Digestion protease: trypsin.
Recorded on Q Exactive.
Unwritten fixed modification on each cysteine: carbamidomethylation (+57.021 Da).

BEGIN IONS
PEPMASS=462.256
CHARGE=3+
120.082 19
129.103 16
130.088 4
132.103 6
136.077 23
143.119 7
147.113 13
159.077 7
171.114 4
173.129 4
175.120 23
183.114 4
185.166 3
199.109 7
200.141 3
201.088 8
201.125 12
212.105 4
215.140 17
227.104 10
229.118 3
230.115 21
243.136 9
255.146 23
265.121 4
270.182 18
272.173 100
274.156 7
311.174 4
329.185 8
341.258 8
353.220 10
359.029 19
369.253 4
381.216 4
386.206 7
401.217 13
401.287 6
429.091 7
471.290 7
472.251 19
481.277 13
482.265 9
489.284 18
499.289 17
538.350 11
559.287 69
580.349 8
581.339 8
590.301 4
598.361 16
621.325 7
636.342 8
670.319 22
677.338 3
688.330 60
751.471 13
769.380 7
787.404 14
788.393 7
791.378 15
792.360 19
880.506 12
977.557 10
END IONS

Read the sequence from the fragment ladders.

Precursor m/z = 462.256, charge = 3+, neutral mass = 1383.746 Da.

y series, C-terminal residue first, counted from water plus a proton (19.018):
y1 175.120: +156.102 = R
y2 272.173: +97.053 = P
y3 401.217: +129.044 = E
y4 472.251: +71.034 = A
y5 559.287: +87.036 = S
y6 688.330: +129.043 = E
y7 787.404: +99.074 = V
Delta mass, final y ion to intact peptide (MH+): 597.35 = a gap, not read here

Reading the b ions from the N-terminus, with a proton (1.007) as the start:
b2 230.115: +229.108 = a gap (could be Q + T, in either order)
b3 329.185: +99.070 = V
b4 386.206: +57.021 = G
b5 499.289: +113.083 = L/I
b6 598.361: +99.072 = V

Together the steps give (229.108 Da)VGLVVESAEPR, with each open stretch written as its mass. Read L as L or I.

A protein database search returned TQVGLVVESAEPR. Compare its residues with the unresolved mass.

229.108: TQ, 229.106 by calculation
Whole peptide: calculated 1383.736 Da, measured 1383.746.

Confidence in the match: near certain, 99%
Peak identities: [(175.120, "y1"), (272.173, "y2"), (401.217, "y3"), (472.251, "y4"), (559.287, "y5"), (688.330, "y6"), (787.404, "y7"), (230.115, "b2"), (329.185, "b3"), (386.206, "b4"), (499.289, "b5"), (598.361, "b6"), (255.146, "y2-17"), (670.319, "y6-18"), (212.105, "b2-18"), (311.174, "b3-18"), (481.277, "b5-18"), (482.265, "b5-17"), (580.349, "b6-18"), (581.339, "b6-17"), (143.119, "internal GL-28"), (159.077, "internal SA"), (171.114, "internal GL"), (199.109, "internal EP-28"), (201.088, "internal AE"), (201.125, "internal VE-28"), (227.104, "internal EP"), (229.118, "internal VE"), (270.182, "internal VGL"), (369.253, "internal VGLV")]